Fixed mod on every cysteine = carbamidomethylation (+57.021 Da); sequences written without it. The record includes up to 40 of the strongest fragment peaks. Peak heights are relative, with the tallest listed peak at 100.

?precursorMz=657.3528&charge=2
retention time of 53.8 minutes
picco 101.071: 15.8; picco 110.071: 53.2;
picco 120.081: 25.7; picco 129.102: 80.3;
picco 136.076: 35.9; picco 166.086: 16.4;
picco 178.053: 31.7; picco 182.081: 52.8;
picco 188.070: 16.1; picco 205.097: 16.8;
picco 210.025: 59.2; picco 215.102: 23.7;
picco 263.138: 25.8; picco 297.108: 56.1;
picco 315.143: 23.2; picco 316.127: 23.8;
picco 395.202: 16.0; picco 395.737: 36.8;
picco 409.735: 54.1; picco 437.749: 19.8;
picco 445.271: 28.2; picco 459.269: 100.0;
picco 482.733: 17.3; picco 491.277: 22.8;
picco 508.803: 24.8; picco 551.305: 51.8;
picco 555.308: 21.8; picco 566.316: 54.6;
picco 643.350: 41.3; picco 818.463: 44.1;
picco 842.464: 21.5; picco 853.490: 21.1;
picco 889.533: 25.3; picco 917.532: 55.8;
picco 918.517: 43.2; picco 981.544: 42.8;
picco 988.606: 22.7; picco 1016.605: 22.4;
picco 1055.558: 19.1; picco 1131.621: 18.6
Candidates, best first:
- KGVRSDPLQQW (prob. 90%)
PTMs: none | Elemental formula: C58H92N18O17 | Calculated mass: 1312.6888 Da | Share of listed intensity explained: 17% | Bonds covered: 4 of 10 | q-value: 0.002
Peak assignments: 101.071: immonium Q, 205.097: y1, 315.143: y2-H2O, 316.127: y2-NH3, 491.277: b9 2+, 555.308: b10 2+, 643.350: b6, 853.490: b8, 981.544: b9

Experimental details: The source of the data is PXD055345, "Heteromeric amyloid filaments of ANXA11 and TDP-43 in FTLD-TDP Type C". Sampled organism(s): Homo sapiens. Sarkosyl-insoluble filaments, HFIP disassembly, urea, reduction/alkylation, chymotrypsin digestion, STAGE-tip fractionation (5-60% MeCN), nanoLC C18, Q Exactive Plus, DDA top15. Recorded for this sample: material: prefrontal cortex, sarkosyl-insoluble filament extract; clinical group: FTLD-TDP type C; extract: sarkosyl-insoluble, chymotrypsin digest; fraction: 3. The proteins were cleaved with chymotrypsin. Setup: Q Exactive Plus, HCD.